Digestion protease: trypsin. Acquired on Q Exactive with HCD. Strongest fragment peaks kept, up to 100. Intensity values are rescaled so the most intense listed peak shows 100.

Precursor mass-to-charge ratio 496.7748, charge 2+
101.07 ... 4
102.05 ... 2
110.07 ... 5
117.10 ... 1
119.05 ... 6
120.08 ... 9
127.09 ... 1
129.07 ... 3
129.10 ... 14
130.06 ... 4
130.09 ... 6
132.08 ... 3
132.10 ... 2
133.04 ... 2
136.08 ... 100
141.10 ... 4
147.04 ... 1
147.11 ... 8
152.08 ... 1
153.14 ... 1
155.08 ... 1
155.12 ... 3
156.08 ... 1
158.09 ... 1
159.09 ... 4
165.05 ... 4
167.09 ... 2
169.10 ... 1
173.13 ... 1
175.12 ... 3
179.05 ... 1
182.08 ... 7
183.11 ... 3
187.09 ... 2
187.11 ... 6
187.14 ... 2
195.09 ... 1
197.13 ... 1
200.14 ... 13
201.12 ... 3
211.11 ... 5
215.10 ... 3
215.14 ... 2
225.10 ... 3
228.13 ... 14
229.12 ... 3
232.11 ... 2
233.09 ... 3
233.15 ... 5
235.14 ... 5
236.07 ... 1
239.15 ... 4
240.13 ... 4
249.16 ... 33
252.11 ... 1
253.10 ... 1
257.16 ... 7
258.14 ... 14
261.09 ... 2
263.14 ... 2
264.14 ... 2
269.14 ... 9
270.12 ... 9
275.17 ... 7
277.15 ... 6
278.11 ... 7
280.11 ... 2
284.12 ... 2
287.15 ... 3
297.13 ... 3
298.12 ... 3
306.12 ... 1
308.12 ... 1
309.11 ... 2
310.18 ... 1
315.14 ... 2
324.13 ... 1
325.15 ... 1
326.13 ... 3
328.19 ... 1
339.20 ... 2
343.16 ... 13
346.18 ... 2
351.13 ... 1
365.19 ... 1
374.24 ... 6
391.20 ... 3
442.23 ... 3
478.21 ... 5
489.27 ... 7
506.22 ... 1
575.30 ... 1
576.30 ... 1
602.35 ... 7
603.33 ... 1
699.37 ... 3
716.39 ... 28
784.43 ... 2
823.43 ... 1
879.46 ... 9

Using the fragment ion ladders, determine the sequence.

The 2+ precursor at m/z 496.7748 corresponds to a neutral mass of 991.535 Da.

Take water plus a proton (19.018) as the start and read the y series from the C-terminus:
y1 147.11: +128.09 = K
y2 275.17: +128.06 = Q
y3 374.24: +99.07 = V
y4 489.27: +115.03 = D
y5 602.35: +113.08 = L/I
y6 716.39: +114.04 = N
y7 879.46: +163.07 = Y
From the last y ion up to MH+: 113.08 = L/I

We read the b series from the N-terminus, starting from a proton (1.007):
b2 277.15: +276.14 = possibly L/I + Y (order not shown)
b3 391.20: +114.05 = N

It matches LYNIDVQK, which is 991.534 Da by calculation. Note that the steps do not separate L from I.

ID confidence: 99%
Fragment ions: 147.11 -> y(1), 275.17 -> y(2), 374.24 -> y(3), 489.27 -> y(4), 602.35 -> y(5), 716.39 -> y(6), 879.46 -> y(7), 277.15 -> b(2), 391.20 -> b(3), 129.10 -> y(1)-18, 130.09 -> y(1)-17, 257.16 -> y(2)-18, 258.14 -> y(2)-17, 699.37 -> y(6)-17, 249.16 -> a(2), 187.11 -> DV-28 internal, 200.14 -> NI-28 internal, 201.12 -> ID-28 internal, 215.10 -> DV internal, 228.13 -> NI internal, 229.12 -> ID internal, 278.11 -> YN internal, 328.19 -> IDV internal, 343.16 -> NID internal, 442.23 -> NIDV internal, 506.22 -> YNID internal, 101.07 -> immonium Q, 136.08 -> immonium Y